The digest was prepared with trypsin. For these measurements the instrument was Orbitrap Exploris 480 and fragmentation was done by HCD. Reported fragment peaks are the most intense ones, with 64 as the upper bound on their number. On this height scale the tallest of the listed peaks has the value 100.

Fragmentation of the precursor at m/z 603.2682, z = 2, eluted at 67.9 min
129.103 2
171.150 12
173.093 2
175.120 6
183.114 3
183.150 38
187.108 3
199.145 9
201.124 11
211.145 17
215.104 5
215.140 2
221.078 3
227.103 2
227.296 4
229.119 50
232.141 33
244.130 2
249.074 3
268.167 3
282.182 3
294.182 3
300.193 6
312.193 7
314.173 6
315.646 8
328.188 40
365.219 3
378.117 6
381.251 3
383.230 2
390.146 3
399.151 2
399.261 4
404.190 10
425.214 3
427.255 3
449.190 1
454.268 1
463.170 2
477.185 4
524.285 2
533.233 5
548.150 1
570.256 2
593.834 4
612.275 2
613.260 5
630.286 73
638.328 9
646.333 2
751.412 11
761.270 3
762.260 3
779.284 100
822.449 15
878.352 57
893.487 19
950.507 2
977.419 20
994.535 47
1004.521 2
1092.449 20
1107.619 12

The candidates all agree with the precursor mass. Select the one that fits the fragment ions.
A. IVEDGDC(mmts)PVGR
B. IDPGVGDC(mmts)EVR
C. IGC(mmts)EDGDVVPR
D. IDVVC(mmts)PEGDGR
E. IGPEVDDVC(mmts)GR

The peptide is IDVVC(mmts)PEGDGR (D). Totals of matched b and y ions: 3 for A, 4 for B, 2 for C, 14 for D and 4 for E.

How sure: near certain
Matched peaks:
y1 175.120
y2 232.141
y4 404.190
y5 533.233
y6 630.286
y6 2+ 315.646
y7 779.284
y7 2+ 390.146
y8 878.352
y9 977.419
y10 1092.449
b2 229.119
b3 328.188
b4 427.255
y6-H2O 612.275
y6-NH3 613.260
y7-H2O 761.270
y7-NH3 762.260
a2 201.124
a3 300.193
a4 399.261
VV-CO internal 171.150
DV-CO internal 187.108
VV internal 199.145
DV internal 215.104
VC(mmts)-CO internal 221.078
PE internal 227.103
VC(mmts) internal 249.074
DVV internal 314.173
PEGD internal 399.151
DVVC(mmts) internal 463.170